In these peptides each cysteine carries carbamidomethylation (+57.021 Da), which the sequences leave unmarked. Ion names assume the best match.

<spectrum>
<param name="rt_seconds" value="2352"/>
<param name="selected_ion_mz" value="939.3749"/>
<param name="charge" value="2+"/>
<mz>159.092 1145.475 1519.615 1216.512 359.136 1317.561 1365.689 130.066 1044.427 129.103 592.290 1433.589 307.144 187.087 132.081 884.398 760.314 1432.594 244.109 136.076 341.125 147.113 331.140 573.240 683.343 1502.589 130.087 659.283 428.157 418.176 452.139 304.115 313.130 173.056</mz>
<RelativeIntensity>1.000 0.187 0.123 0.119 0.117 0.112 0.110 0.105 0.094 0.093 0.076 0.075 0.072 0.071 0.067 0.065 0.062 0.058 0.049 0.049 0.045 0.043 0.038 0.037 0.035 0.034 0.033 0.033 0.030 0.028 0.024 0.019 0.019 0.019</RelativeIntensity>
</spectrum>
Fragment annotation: 147.11 [y1 +K], 307.14 [y2 +C], 592.29 [y4 +RE], 884.40 [y6 +YE], 1044.43 [y7 +C], 1145.48 [y8 +T], 573.24 [y8++], 1216.51 [y9 +A], 1317.56 [y10 +T], 659.28 [y10++], 1432.59 [y11 +D], 1519.62 [y12 +S], 760.31 [y12++], 173.06 [b2 +DG], 359.14 [b3 +W], 129.10 [y1-H2O], 130.09 [y1-NH3], 418.18 [y3-H2O], 1502.59 [y12-NH3], 341.13 [b3-H2O], 428.16 [b4-H2O], 331.14 [a3], 244.11 [internal-GW], 304.12 [internal-SDT], 136.08 [imm Y], 159.09 [imm W], 1433.59 [y11 M+1]
Interpretation: DGWSDTATCYERECK
Probability correct: 0.90
Theoretical neutral mass: 1876.7356 Da; Mass error: -0.2 ppm; Share of listed intensity explained: 86%; Bonds covered: 11 of 14; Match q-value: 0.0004; Taxon: Equus caballus; Order taken from the database: D1-G2, Y10-E11, R12-E13

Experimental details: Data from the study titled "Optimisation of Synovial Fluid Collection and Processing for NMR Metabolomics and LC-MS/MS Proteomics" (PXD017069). Organism of origin: Equus caballus. Recorded for this sample: material: synovial fluid; digestion: Lys-C then trypsin. Proteins were digested with trypsin. Mass spectrometer: Q Exactive.